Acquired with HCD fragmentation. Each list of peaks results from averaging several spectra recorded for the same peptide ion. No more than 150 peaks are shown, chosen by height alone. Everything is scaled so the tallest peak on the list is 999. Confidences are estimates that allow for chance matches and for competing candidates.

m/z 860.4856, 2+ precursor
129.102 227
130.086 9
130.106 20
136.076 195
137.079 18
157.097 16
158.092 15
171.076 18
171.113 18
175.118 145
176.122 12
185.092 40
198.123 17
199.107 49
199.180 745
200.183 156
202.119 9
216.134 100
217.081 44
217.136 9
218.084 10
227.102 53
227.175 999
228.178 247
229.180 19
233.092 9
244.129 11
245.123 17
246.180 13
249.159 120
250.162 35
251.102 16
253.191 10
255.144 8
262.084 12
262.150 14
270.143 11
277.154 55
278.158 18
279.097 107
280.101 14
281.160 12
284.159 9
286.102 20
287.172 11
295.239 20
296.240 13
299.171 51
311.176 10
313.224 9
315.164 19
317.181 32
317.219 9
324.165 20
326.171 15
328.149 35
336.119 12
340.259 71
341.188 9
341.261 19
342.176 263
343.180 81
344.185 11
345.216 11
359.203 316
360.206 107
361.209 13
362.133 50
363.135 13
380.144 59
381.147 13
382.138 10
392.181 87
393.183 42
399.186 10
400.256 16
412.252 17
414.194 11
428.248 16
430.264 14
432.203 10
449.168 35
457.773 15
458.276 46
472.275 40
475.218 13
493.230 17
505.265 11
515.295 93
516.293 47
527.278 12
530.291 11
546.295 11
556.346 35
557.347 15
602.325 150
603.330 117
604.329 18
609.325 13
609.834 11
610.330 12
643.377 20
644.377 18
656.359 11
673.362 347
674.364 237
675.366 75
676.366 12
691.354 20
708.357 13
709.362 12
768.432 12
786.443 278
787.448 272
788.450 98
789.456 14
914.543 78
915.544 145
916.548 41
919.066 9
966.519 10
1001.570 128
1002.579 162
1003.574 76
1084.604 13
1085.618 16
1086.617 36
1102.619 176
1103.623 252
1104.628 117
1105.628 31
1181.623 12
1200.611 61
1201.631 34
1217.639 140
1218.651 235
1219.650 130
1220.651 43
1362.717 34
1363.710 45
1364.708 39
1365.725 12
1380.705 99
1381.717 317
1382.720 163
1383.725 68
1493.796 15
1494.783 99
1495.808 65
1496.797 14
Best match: LLIYDTSKLASGVPSR, 99%
Mods: none | Share of listed intensity explained: 74% | Bonds covered: 14 of 15
Peak annotations: 175.118 y1, 262.150 y2, 359.203 y3, 458.276 y4, 515.295 y5, 602.325 y6, 673.362 y7, 786.443 y8, 914.543 y9, 457.773 y9(2+), 1001.570 y10, 1102.619 y11, 1217.639 y12, 609.325 y12(2+), 1380.705 y13, 1493.796 y14, 227.175 b2, 340.259 b3, 158.092 y1-17, 245.123 y2-17, 341.188 y3-18, 342.176 y3-17, 768.432 y8-18, 1084.604 y11-18, 1200.611 y12-17, 199.180 a2, 129.102 int. GV-28, 157.097 int. GV, 185.092 int. PS, 198.123 int. SK-18, 216.134 int. SK, 217.081 int. DT, 244.129 int. SGV, 249.159 int. IY-28, 251.102 int. YD-28, 277.154 int. IY, 279.097 int. YD, 284.159 int. VPS, 299.171 int. TSK-18, 313.224 int. KLA, 315.164 int. ASGV, 317.181 int. TSK, 362.133 int. YDT-18, 380.144 int. YDT, 392.181 int. IYD, 400.256 int. SKLA, 430.264 int. TSKL, 432.203 int. DTSK, 493.230 int. IYDT, 505.265 int. LIYD, 136.076 imm(Y), 130.106 int. GV-28+i, 137.079 imm(Y)+i, 176.122 y1+i, 200.183 a2+i, 217.136 int. SK+i, 218.084 int. DT+i, 228.178 b2+i, 229.180 b2+2i, 250.162 int. IY-28+i, 278.158 int. IY+i, 280.101 int. YD+i, 341.261 b3+i, 343.180 y3-17+i, 344.185 y3-17+2i, 360.206 y3+i, 361.209 y3+2i, 363.135 int. YDT-18+i, 381.147 int. YDT+i, 393.183 int. IYD+i, 516.293 y5+i, 603.330 y6+i, 604.329 y6+2i, 609.834 y12(2+)+i, 610.330 y12(2+)+2i, 674.364 y7+i, 675.366 y7+2i, 676.366 y7+3i, 787.448 y8+i, 788.450 y8+2i, 789.456 y8+3i, 1002.579 y10+i, 1003.574 y10+2i, 1085.618 y11-18+i, 1201.631 y12-17+i